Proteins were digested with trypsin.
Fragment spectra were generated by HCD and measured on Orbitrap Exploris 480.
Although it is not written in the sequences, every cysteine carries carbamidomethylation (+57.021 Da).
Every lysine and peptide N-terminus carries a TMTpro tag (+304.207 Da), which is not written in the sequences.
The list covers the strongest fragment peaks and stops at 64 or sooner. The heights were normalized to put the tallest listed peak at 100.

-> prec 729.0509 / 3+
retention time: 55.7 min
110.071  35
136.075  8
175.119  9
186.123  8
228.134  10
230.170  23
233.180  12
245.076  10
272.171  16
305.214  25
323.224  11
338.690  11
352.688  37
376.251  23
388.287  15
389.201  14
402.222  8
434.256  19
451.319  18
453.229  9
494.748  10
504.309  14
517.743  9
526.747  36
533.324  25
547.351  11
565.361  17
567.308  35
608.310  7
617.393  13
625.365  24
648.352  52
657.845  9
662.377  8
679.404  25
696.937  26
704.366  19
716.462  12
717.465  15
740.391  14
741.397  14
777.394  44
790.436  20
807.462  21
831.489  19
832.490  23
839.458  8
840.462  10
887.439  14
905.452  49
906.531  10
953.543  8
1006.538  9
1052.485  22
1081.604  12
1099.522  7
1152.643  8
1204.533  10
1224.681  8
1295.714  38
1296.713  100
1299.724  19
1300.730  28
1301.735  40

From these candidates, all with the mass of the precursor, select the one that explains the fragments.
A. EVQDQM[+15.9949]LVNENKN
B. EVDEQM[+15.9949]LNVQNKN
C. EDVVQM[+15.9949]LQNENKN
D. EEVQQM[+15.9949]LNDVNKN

B fits best. b and y ions that find a matching peak: 4 for A, 10 for B, 4 for C and 5 for D.

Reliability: very high
Marked peaks: 305.214 is tag ion, 434.256 is b1, 533.324 is b2, 547.351 is y2-H2O, 565.361 is y2, 648.352 is b3, 662.377 is y3-NH3, 679.404 is y3, 777.394 is b4, 790.436 is y4-NH3, 807.462 is y4, 887.439 is b5-H2O, 905.452 is b5, 906.531 is y5, 1052.485 is b6